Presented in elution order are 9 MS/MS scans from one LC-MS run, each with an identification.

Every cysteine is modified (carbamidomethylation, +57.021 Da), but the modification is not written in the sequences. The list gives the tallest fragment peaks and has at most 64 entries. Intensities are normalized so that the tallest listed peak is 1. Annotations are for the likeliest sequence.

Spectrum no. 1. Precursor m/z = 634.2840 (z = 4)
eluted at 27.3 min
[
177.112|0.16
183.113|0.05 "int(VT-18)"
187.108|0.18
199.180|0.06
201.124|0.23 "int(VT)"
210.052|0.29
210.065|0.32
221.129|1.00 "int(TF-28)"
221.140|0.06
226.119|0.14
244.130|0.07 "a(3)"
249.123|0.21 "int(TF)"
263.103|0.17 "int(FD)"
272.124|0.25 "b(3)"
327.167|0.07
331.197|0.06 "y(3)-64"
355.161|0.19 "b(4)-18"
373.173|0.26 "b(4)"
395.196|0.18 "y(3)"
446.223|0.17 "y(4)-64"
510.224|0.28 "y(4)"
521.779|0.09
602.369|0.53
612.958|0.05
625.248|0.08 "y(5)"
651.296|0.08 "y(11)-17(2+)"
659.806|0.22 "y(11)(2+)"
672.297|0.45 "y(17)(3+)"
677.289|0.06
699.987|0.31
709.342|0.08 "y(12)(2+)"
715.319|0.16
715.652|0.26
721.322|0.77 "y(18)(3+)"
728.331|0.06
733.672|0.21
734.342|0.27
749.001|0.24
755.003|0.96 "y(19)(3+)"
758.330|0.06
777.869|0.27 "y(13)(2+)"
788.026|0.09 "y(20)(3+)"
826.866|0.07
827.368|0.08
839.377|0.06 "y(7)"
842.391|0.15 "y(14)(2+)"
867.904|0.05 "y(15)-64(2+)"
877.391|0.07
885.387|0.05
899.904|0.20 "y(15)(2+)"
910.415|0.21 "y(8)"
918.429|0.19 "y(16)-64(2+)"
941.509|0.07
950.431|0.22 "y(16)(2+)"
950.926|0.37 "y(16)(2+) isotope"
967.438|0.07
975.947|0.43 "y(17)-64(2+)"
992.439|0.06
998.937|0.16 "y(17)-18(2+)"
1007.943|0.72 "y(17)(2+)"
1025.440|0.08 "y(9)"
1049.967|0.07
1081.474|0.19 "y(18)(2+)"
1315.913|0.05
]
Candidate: GDVTFDTDEHVRHDATIDDM(ox)TK
Probability: 99%
Not ruled out: none found

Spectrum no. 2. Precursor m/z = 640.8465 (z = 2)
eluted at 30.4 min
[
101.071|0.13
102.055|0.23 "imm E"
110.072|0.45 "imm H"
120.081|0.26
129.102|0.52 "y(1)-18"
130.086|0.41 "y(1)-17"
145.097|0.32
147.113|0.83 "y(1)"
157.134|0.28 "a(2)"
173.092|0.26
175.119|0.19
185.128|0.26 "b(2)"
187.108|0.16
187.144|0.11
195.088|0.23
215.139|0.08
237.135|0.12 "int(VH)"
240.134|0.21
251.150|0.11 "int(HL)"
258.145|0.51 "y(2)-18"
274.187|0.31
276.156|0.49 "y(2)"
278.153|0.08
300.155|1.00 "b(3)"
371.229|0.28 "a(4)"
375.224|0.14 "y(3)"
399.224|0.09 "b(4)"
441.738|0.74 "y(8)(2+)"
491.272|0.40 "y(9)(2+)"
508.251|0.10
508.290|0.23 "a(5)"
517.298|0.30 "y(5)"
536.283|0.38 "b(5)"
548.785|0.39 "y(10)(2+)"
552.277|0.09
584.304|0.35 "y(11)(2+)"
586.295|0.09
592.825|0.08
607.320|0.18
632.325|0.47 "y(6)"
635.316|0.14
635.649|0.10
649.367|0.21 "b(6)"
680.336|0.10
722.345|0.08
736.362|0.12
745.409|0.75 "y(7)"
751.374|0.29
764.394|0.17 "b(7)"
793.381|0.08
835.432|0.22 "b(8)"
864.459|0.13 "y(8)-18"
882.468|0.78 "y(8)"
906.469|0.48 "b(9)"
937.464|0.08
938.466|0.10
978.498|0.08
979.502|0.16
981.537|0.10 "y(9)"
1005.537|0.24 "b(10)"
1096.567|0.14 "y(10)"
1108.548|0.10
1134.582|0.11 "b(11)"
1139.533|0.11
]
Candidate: LADVHLDAAVEK
Probability: 99%
Not ruled out: none found

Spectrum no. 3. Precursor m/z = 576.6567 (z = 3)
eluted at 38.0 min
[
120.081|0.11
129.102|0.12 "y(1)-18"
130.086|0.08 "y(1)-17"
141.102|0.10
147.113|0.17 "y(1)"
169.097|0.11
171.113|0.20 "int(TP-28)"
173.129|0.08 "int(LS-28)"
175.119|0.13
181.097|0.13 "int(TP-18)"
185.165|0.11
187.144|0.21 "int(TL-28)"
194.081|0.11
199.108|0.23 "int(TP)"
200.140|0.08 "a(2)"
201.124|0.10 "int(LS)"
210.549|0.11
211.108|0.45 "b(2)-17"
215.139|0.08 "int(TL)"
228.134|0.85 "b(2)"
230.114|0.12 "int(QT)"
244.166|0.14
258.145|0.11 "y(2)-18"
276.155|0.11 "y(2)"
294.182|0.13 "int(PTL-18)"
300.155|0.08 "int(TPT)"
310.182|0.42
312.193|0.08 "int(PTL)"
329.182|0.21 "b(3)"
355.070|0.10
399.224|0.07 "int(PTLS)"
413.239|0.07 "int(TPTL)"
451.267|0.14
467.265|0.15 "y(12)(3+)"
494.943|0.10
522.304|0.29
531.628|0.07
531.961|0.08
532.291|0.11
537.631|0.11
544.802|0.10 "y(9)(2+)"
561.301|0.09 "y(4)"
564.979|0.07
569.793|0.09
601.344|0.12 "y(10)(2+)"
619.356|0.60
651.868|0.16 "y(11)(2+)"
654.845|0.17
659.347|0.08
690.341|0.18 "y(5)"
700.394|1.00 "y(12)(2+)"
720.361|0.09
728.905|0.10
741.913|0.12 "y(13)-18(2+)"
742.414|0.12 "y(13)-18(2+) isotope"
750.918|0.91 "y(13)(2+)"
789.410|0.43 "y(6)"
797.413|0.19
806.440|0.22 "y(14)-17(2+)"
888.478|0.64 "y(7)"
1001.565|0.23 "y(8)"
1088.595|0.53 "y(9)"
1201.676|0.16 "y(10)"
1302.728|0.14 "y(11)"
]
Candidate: VQTPTLSIVVEREEK
Probability: 99%
Not ruled out: none found

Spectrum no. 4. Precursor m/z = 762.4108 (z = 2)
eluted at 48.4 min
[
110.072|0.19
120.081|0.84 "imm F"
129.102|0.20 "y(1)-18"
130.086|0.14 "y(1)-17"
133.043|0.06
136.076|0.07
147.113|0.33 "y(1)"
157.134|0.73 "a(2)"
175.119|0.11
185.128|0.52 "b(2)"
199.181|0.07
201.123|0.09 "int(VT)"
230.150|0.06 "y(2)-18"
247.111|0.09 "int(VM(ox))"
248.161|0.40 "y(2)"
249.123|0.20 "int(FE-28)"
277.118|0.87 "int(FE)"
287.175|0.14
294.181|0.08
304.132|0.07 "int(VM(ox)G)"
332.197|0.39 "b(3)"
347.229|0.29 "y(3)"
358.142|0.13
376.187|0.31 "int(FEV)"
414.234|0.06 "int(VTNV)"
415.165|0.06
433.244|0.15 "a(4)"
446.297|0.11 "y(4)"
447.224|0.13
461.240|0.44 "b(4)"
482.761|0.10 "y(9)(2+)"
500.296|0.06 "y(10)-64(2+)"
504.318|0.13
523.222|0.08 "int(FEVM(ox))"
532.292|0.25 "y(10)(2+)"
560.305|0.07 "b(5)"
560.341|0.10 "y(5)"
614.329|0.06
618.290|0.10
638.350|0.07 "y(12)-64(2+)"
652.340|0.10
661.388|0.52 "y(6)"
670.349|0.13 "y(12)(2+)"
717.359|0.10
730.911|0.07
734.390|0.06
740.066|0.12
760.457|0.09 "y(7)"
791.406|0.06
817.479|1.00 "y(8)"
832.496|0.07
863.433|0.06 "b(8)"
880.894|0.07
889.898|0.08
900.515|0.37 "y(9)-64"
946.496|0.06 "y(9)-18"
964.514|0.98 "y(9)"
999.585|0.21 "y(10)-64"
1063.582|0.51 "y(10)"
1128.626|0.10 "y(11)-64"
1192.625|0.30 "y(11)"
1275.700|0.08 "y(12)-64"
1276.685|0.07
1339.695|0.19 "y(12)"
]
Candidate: AIFEVM(ox)GVTNVVTK
Probability: 99%
Not ruled out: none found

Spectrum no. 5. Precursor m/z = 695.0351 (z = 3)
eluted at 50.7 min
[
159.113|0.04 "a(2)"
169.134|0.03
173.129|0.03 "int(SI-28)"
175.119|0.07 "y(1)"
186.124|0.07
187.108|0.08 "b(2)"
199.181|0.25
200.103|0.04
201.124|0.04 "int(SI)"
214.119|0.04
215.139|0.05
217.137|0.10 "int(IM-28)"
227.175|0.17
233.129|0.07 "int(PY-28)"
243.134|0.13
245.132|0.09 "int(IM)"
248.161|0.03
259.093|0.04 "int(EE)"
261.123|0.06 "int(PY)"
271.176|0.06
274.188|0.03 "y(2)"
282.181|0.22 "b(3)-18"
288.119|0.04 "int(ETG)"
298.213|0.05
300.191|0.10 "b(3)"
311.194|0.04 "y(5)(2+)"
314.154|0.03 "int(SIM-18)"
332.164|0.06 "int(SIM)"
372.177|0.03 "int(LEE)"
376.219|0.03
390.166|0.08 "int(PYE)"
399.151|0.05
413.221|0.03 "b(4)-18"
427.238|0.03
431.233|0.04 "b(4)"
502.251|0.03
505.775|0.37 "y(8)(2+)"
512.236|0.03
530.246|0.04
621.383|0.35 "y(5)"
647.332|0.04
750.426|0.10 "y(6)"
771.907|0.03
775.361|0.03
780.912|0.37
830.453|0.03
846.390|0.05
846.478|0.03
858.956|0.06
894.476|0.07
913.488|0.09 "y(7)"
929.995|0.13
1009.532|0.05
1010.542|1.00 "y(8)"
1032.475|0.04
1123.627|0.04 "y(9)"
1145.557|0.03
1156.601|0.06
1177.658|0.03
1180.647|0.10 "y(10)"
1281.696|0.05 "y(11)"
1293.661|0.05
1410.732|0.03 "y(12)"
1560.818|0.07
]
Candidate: VSIMLEETGLPYEPHLVR
Probability: 99%
Not ruled out: none found
Another precursor seems to contribute: IELWALDEENR [z=2] - b(2) 243.134, y(6) 775.361, y(7) 846.390, y(8) 1032.475, y(9) 1145.557

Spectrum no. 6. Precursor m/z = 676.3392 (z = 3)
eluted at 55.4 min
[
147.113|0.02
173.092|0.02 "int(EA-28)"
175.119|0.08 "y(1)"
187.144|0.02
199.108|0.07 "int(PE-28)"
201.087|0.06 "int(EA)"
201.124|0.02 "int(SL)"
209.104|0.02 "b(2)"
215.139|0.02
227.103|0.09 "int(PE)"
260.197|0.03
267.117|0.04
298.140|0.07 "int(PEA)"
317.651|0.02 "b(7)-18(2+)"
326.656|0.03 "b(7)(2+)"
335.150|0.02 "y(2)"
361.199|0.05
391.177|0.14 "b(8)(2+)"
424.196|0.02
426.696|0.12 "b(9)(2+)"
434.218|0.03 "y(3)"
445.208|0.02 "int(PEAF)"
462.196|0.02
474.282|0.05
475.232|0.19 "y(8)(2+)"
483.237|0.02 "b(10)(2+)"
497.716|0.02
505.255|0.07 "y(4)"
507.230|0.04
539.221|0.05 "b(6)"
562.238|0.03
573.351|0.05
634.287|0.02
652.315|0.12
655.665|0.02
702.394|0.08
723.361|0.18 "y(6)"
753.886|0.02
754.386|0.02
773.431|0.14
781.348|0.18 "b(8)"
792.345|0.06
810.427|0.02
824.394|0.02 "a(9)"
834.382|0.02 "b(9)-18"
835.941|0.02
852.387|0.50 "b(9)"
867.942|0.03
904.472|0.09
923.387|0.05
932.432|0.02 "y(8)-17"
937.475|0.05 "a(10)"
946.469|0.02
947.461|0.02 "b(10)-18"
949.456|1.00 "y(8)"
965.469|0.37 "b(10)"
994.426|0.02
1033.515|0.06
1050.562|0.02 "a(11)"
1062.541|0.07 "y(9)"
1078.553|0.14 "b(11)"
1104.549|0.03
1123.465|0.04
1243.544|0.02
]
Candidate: HAGGESLEALLPEAFAVCR
Probability: 99%
Not ruled out: none found

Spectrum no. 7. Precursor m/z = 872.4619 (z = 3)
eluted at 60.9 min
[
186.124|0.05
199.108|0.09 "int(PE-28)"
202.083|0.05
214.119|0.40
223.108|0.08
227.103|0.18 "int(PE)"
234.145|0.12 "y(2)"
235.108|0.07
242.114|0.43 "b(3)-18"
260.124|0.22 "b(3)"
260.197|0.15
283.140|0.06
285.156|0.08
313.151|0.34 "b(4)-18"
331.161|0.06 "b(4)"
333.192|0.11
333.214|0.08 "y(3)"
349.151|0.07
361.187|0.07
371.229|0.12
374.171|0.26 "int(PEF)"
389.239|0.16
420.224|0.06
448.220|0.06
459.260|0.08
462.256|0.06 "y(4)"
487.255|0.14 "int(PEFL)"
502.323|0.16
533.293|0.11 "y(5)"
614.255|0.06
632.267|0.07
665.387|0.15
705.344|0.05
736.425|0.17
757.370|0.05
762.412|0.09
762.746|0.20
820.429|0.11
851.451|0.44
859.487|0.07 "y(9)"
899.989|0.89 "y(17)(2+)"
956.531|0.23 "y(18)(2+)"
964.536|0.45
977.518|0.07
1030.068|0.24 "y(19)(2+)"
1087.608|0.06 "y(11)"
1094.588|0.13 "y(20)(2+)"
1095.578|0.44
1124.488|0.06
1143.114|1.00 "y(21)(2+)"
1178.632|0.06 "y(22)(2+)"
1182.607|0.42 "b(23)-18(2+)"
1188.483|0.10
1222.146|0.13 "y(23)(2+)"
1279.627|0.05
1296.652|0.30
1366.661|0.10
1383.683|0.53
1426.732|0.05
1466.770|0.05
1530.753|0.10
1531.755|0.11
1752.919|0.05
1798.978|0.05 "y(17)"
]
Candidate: TASAPEFLPFVRPDIDAAAIAEVSK
Probability: 99%
Not ruled out: none found
Another precursor seems to contribute: GGVFSNSMIDAYIELK [z=2] - b(3) 214.119, y(2) 260.197, b(4) 361.187, y(3) 389.239, b(5) 448.220, y(4) 502.323, y(5) 665.387, y(6) 736.425, y(7) 851.451, y(8) 964.536, y(9) 1095.578, y(11) 1296.652, y(12) 1383.683, y(13) 1530.753

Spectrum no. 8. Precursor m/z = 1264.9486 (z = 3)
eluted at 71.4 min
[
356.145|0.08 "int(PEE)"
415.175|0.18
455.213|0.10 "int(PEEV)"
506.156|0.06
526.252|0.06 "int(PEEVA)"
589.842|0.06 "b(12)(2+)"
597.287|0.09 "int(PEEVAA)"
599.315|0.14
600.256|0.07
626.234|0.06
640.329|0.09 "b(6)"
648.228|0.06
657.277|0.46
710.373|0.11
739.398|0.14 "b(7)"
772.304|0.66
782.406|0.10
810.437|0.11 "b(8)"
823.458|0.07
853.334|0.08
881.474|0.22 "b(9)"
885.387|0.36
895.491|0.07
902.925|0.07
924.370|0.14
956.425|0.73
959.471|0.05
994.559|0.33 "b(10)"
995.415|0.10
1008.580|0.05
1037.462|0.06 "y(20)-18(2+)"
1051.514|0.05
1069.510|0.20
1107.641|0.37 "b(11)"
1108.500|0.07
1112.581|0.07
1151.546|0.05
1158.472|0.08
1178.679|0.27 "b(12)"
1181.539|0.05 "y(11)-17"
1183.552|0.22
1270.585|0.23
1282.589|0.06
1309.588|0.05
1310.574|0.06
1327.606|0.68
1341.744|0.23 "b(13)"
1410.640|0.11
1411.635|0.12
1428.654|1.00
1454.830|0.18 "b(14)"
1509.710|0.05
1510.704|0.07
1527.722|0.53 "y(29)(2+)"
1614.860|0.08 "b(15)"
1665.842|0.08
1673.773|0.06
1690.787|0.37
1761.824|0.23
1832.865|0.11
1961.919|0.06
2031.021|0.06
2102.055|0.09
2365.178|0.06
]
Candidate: VGKPEEVAALIAYLCSEDAAYVTGSNIAINGGQHM(ox)Q
Probability: 90%
Not ruled out: none found

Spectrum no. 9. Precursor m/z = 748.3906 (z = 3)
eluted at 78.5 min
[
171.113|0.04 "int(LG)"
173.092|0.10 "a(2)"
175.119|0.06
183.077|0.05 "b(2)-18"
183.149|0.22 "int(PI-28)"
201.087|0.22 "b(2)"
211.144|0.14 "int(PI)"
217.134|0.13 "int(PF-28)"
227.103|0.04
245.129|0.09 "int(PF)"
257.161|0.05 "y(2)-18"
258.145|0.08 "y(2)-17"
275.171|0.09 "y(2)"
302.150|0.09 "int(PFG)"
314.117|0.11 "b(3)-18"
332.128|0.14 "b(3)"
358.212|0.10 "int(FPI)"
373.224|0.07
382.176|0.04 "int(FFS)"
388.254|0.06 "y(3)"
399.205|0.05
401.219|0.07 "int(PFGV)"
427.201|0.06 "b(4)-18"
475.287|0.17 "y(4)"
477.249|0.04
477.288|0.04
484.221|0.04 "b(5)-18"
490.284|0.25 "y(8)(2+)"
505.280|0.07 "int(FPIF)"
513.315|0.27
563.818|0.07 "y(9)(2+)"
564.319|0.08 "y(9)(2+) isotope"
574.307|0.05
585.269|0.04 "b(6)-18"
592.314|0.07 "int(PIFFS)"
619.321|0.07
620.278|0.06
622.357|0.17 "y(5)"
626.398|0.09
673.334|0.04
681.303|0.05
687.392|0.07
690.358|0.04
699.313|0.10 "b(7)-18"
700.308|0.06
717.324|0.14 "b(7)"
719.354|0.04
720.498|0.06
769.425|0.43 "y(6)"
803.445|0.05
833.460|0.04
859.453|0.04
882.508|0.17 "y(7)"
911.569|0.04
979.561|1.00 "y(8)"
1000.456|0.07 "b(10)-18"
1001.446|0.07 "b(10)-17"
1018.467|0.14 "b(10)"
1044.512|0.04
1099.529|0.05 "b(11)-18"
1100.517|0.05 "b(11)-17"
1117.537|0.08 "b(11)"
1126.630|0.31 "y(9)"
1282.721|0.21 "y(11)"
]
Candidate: EAMLGTNPFGVFPIFFSIQK
Probability: 99%
Not ruled out: none found

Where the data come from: Origin (species): Cupriavidus necator H16. The sample: strain: H16 (DSM 428); genome: GCA_000009285.2; material: whole cells; setting: chemostat steady state; medium: minimal medium, ammonium limitation (fructose carbon source); dilution rate: 0.25 per hour. Digestion was done with trypsin. Note that the data were acquired on Q Exactive HF with HCD fragmentation.